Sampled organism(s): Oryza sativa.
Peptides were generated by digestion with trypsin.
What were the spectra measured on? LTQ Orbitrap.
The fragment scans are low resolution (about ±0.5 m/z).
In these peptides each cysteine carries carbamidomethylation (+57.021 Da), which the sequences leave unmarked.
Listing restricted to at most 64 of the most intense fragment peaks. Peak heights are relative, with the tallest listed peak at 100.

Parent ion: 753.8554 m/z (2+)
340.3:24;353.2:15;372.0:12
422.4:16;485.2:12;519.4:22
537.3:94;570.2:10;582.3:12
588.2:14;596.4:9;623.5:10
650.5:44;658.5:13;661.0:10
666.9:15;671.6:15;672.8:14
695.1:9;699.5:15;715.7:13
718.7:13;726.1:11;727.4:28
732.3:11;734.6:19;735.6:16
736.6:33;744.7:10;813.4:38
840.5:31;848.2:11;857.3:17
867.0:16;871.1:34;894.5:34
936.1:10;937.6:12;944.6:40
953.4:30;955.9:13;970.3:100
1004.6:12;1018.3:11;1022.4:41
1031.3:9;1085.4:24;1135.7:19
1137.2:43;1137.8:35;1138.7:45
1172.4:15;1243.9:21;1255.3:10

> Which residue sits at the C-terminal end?
Arginine [R].

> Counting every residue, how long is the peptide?
13 residues.

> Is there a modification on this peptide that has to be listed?
Nope.

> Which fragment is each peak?
422.4: y3, 537.3: y4, 650.5: y5, 894.5: y7, 1022.4: y8, 1135.7: y9, 661.0: y11^2+, 372.0: b4, 485.2: b5, 857.3: b8, 970.3: b9, 1085.4: b10, 1004.6: y8-H2O, 596.4: b6-NH3, 727.4: b7-NH3, 840.5: b8-NH3

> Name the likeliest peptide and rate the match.
1. DANALQMLLDSCR | 99%